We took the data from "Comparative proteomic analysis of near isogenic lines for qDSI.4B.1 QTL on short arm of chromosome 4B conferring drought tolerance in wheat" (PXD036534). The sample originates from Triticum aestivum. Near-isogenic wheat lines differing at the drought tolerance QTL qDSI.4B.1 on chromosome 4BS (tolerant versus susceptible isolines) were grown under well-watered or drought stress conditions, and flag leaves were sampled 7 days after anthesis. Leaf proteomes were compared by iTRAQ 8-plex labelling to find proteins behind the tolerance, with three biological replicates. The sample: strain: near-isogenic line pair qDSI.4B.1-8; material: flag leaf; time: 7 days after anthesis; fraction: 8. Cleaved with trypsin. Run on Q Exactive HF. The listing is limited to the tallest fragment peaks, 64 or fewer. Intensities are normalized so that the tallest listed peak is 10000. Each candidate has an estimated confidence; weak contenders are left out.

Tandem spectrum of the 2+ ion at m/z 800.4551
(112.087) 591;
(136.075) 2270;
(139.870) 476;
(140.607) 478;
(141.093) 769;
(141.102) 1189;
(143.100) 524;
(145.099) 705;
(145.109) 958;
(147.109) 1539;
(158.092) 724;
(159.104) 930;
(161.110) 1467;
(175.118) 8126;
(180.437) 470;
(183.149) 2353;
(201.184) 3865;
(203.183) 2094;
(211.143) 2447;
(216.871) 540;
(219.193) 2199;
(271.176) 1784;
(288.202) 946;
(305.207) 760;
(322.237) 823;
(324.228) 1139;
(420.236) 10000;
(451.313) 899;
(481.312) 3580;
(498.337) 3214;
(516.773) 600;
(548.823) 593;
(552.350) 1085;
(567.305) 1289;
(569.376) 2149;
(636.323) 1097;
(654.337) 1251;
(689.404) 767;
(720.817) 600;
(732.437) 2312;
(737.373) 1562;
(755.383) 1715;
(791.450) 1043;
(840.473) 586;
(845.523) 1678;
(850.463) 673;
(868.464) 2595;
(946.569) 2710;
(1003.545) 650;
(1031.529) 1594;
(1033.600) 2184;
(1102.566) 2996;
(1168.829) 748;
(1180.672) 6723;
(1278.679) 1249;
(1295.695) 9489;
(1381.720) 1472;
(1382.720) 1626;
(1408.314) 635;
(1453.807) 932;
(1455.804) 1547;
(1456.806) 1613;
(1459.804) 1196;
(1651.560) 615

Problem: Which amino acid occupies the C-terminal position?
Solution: R, that is, arginine.

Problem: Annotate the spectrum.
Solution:
175.12 → y1
288.20 → y2
498.34 → y4
569.38 → y5
732.44 → y6
845.52 → y7
946.57 → y8
1033.60 → y9
1180.67 → y10
420.24 → b1
567.31 → b2
654.34 → b3
755.38 → b4
868.46 → b5
1031.53 → b6
1102.57 → b7
158.09 → y1-NH3
271.18 → y2-NH3
481.31 → y4-NH3
552.35 → y5-NH3
636.32 → b3-H2O
737.37 → b4-H2O
850.46 → b5-H2O
840.47 → a5
791.45 → p-H2O++
183.15 → PL-CO internal
211.14 → PL internal
324.23 → PLI internal
112.09 → imm R-NH3
136.08 → imm Y

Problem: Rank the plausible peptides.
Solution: [+304.2054]-DFSTLYAPLIR
Confidence: 99%
Not ruled out: n/a

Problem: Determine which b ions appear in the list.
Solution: b1, b2, b3, b4, b5, b6 and b7.

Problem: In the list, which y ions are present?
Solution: y1, y2, y4, y5, y6, y7, y8, y9 and y10.

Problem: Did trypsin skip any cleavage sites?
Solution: Missed cleavages: none.

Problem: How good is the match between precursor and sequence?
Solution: Calculation gives m/z 800.4560, hence an error of -1.2 ppm.